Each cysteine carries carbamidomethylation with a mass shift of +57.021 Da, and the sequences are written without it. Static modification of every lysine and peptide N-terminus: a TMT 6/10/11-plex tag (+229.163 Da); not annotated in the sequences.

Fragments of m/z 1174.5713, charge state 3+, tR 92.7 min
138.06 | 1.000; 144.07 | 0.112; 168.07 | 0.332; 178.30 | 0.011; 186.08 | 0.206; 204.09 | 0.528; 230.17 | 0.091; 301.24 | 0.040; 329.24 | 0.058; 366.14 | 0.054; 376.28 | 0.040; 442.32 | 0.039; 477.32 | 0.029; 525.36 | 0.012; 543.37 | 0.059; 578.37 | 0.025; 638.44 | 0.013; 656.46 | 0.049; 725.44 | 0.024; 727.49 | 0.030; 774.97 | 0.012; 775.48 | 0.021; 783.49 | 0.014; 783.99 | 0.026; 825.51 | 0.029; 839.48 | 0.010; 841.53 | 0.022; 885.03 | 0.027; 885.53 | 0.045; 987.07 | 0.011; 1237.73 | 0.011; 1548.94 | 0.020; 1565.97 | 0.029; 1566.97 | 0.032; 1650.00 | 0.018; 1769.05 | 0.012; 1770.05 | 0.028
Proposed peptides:
1. VLTLANFTTK plus an N-glycan near 1956 Da; its composition is open (prob. 0.90)
Fragment annotation: 138.06: ox HexNAc fragment; 144.07: ox HexNAc fragment; 168.07: ox HexNAc-2H2O; 186.08: ox HexNAc-H2O; 204.09: ox HexNAc; 230.17: tag ion; 301.24: a(1); 329.24: b(1); 366.14: ox HexHexNAc; 376.28: y(1); 442.32: b(2); 477.32: y(2); 525.36: b(3)-H2O; 543.37: b(3); 578.37: y(3); 638.44: b(4)-H2O; 656.46: b(4); 725.44: y(4); 727.49: b(5); 783.49: Y0²⁺; 783.99: Y0²⁺ isotope; 839.48: y(5); 841.53: b(6); 885.03: Y1²⁺; 885.53: Y1²⁺ isotope; 1237.73: y(9); 1565.97: Y0; 1566.97: Y0 isotope; 1769.05: Y1

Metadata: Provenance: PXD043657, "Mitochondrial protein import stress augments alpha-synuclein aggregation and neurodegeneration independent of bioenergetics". Sample from Mus musculus. The sample: material: spinal cord, Triton X-100 insoluble fraction; extract: 0.5% Triton X-100 insoluble fraction. For digestion, trypsin was used. The peptides were measured on Orbitrap Fusion Lumos.